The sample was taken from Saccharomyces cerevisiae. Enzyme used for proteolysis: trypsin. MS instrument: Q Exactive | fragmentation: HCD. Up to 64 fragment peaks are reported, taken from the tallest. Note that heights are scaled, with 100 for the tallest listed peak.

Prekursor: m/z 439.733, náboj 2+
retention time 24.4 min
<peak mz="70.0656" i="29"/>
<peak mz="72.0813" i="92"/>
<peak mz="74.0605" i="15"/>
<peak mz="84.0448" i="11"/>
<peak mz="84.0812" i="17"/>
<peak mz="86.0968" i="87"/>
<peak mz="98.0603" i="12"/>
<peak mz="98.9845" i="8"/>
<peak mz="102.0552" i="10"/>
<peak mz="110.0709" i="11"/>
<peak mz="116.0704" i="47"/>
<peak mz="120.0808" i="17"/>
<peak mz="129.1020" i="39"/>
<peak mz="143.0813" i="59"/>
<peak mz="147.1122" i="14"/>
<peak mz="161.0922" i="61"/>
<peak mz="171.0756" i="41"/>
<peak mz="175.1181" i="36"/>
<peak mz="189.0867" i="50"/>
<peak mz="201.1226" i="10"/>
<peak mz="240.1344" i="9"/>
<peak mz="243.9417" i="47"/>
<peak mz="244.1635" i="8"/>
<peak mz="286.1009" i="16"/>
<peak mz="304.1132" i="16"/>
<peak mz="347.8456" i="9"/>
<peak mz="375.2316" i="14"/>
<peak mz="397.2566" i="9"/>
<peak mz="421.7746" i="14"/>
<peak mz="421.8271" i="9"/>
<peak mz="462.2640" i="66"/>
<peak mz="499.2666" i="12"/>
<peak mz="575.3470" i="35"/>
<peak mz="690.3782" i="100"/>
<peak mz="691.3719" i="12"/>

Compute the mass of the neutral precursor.
Neutral mass: 877.451 Da; formula: (m/z − 1.00728) × 2.

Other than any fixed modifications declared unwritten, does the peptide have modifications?
The answer is no.

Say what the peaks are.
y1 175.12; y3 375.23; y4 462.26; y5 575.35; y6 690.38; b2 189.09; b3 304.11; b2-H2O 171.08; b3-H2O 286.10; a2 161.09; internal-LS 201.12; imm T 74.06; imm L/I 86.10

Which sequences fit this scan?
* STDLSSIR - confident, 99%

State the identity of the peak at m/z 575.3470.
mz=575.3470; ion=y5; description=the last 5 residues (LSSIR), charge 1+

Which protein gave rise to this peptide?
Inner nuclear membrane protein HEH2 (HEH2, Q03281), residues 217 to 224.

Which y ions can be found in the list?
y1, y3, y4, y5 and y6.

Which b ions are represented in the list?
b2 and b3.